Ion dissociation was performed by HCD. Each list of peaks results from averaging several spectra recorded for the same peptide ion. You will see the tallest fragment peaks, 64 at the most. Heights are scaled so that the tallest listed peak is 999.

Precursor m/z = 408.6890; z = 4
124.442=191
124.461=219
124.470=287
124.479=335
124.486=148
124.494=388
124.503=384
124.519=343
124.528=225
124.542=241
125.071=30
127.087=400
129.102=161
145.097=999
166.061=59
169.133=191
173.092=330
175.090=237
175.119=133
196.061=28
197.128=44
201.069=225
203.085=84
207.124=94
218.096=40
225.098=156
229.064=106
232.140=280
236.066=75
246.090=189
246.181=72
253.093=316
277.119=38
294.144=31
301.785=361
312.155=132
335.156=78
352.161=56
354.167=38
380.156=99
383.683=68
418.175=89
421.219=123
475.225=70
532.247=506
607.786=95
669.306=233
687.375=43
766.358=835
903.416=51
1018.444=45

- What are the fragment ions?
  a2 145.10, b2 173.09, y1 175.12, y2 232.14, internal PVD 312.16, y7++ 335.16, internal VDH 352.16, y8++ 383.68, b4 418.18, y5 475.23, y6 532.25, y7 669.31, y8 766.36, y9 903.42, y10 1018.44

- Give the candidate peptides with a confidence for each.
  TAMNPVDHPHGGGEGR
Chance of being right: 99%

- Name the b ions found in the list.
  b2 and b4.

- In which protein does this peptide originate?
  Large ribosomal subunit protein uL2 (rplB, P60422), residues 223 to 238.

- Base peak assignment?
  The ion observed at m/z 145.097 is a2. It represents the first 2 residues (TA), charge 1+, minus CO.